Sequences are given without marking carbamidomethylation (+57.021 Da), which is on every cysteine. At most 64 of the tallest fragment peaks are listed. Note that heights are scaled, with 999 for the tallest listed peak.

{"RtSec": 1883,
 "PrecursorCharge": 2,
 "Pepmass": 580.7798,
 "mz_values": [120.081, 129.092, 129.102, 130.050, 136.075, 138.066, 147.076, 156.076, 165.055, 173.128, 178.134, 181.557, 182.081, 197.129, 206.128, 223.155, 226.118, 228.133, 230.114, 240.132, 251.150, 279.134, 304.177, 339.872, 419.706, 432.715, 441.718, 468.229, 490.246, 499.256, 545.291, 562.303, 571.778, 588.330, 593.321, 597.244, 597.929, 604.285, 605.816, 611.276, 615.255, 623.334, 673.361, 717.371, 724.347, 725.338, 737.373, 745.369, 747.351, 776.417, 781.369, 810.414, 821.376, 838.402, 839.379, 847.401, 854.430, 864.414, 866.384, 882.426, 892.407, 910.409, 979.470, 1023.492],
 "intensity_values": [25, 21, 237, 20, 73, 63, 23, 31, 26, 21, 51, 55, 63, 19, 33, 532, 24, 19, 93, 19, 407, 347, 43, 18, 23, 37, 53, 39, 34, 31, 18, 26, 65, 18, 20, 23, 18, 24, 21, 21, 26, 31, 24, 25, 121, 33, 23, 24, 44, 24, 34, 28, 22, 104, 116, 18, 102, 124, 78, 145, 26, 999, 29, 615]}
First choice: HLADRMGTPY (0.99)
PTMs: none; Monoisotopic mass: 1159.5444 Da; Error: +0.5 ppm; Intensity explained: 72%; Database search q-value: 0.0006; Protein match: Dynamin-1 (DNM1, Q05193); Location: 267-276; Observed mass: 1159.545 Da; Stretches of unproven order: D4-R5
Peak identities: 136.075 (imm(Y)), 182.081 (y1), 223.155 (a2), 251.150 (b2), 279.134 (y2), 304.177 (b3-H2O), 432.715 (b8-H2O++), 441.718 (b8++), 490.246 (b9++), 571.778 (parent-H2O++), 593.321 (b5), 724.347 (b6), 781.369 (b7), 821.376 (y7-H2O), 839.379 (y7), 854.430 (a8), 864.414 (b8-H2O), 882.426 (b8), 892.407 (y8-H2O), 910.409 (y8), 979.470 (b9), 1023.492 (y9)

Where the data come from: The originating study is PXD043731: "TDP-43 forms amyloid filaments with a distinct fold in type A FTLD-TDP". The sample under study is from Homo sapiens. Digest: chymotrypsin. The spectra come from Orbitrap Eclipse, and fragmentation was by HCD.